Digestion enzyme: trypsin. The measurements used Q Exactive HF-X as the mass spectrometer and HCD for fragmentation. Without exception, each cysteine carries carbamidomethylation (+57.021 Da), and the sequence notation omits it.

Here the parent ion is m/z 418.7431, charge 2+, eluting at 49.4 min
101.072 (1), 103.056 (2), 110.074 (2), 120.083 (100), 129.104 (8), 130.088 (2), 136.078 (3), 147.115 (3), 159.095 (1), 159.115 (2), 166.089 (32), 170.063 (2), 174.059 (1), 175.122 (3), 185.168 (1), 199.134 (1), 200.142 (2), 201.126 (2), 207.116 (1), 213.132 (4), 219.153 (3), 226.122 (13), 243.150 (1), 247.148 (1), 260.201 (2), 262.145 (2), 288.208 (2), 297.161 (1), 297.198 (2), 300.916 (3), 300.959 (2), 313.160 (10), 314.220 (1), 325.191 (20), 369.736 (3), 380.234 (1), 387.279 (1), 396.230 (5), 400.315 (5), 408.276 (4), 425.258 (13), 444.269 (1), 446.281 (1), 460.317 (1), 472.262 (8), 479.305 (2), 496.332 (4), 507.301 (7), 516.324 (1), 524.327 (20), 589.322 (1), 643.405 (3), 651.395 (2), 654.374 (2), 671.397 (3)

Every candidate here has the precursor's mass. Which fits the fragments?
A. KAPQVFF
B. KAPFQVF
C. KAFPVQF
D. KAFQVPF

A

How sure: 90%
Peak identities:
Q immonium	101.072
F immonium	120.083
y1	166.089
b2	200.142
b4(2+)	213.132
internal-VF-CO	219.153
internal-PQ	226.122
internal-VF	247.148
internal-APQ	297.161
b3	297.198
y2	313.160
internal-PQV	325.191
internal-APQV	396.230
b4	425.258
internal-PQVF	472.262
a5	496.332
b5-NH3	507.301
b5	524.327
a6	643.405
b6-NH3	654.374
b6	671.397